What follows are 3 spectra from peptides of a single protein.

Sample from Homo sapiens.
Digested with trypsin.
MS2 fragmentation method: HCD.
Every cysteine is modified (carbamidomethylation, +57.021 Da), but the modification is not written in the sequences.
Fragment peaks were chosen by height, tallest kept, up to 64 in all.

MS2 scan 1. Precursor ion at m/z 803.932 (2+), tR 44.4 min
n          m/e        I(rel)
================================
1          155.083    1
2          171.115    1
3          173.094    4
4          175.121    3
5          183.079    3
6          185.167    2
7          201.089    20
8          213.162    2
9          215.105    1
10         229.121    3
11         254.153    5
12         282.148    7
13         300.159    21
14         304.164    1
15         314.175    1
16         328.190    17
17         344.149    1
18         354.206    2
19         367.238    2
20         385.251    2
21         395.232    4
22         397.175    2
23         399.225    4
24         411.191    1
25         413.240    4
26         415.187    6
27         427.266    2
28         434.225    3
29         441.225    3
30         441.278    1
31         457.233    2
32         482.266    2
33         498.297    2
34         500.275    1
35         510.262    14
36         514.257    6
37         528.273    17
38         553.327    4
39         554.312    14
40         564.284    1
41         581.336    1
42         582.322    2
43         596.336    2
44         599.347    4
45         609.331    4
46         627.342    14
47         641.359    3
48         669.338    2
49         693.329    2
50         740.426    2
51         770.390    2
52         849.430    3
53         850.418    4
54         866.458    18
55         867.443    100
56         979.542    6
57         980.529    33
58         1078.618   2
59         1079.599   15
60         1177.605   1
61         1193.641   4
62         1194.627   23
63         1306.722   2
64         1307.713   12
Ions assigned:
171.115 → internal-AV
173.094 → a2
175.121 → y1
183.079 → b2-H2O
185.167 → internal-VL-CO
201.089 → b2
213.162 → internal-VL
215.105 → internal-DV
229.121 → internal-LD
282.148 → b3-H2O
300.159 → b3
304.164 → y2
328.190 → internal-VLD
385.251 → a4
395.232 → b4-H2O
413.240 → b4
434.225 → y7^2+
441.225 → y3
441.278 → internal-LDVI
500.275 → a5
510.262 → b5-H2O
528.273 → b5
554.312 → y4
564.284 → internal-PTDIH
599.347 → a6
609.331 → b6-H2O
627.342 → b6
669.338 → y5
693.329 → internal-PTDIHQ[Deamidated]
740.426 → b7
770.390 → y6
849.430 → y7-H2O
850.418 → y7-NH3
867.443 → y7
980.529 → y8
1079.599 → y9
1177.605 → y10-NH3
1194.627 → y10
1307.713 → y11
First choice: EAVLDVIPTDIHQ[Deamidated]R
Conf.: very high, 99%

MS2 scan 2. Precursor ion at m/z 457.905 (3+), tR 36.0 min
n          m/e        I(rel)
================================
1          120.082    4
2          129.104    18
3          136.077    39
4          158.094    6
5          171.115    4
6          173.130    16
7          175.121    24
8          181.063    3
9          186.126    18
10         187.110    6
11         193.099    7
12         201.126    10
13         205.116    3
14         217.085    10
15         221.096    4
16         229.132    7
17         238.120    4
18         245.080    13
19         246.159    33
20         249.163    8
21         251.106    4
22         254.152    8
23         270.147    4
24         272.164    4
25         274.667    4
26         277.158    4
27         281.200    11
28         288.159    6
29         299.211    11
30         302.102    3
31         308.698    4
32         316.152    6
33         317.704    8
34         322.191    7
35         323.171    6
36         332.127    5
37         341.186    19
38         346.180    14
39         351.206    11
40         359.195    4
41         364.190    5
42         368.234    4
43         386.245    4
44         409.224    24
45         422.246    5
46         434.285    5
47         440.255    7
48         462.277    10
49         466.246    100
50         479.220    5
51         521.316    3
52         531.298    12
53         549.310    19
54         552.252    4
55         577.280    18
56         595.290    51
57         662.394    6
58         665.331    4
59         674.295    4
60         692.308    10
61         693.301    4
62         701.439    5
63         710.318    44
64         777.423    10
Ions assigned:
136.077 → Y immonium
158.094 → y1-NH3
173.130 → internal-SL-CO
175.121 → y1
186.126 → b2
193.099 → internal-GY-CO
201.126 → internal-SL
205.116 → y3^2+
217.085 → internal-N[Deamidated]E-CO
221.096 → internal-GY
229.132 → y2-NH3
245.080 → internal-N[Deamidated]E
246.159 → y2
249.163 → internal-IY-CO
251.106 → internal-YS
277.158 → internal-IY
281.200 → b3-H2O
299.211 → b3
302.102 → internal-N[Deamidated]EG
316.152 → internal-SLN[Deamidated]
346.180 → internal-IYS-H2O
364.190 → internal-IYS
409.224 → y3
462.277 → b4
466.246 → y4
479.220 → internal-YSLN[Deamidated]
521.316 → a5
531.298 → b5-H2O
549.310 → b5
577.280 → y5-H2O
595.290 → y5
662.394 → b6
692.308 → y6-H2O
710.318 → y6
777.423 → b7
First choice: GKIYSLN[Deamidated]EGYAR
Conf.: very high, 99%

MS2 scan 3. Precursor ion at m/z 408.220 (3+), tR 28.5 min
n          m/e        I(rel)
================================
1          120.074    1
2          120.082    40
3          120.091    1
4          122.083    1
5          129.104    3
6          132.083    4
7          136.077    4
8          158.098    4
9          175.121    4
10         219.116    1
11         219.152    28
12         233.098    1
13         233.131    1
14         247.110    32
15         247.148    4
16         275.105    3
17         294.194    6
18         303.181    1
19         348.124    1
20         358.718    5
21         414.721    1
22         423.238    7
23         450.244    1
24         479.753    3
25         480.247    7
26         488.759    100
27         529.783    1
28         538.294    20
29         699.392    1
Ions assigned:
120.082 → F immonium
175.121 → y1
219.152 → a2
247.148 → b2
294.194 → y5^2+
358.718 → y6^2+
414.721 → y7-NH3^2+
423.238 → y7^2+
479.753 → y8-H2O^2+
480.247 → b8-H2O^2+
488.759 → y8^2+
529.783 → y9-NH3^2+
538.294 → y9^2+
699.392 → y6-NH3
First choice: FVMEEGRKAR
Conf.: very high, 99%

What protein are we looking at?
Fructose-1,6-bisphosphatase 1 (FBP1, P09467).

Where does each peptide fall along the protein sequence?
FVMEEGRKAR (17-26), GKIYSLNEGYAR (207-218), EAVLDVIPTDIHQR (301-314).

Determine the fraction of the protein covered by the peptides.
covered=36; length=338 residues; coverage=11%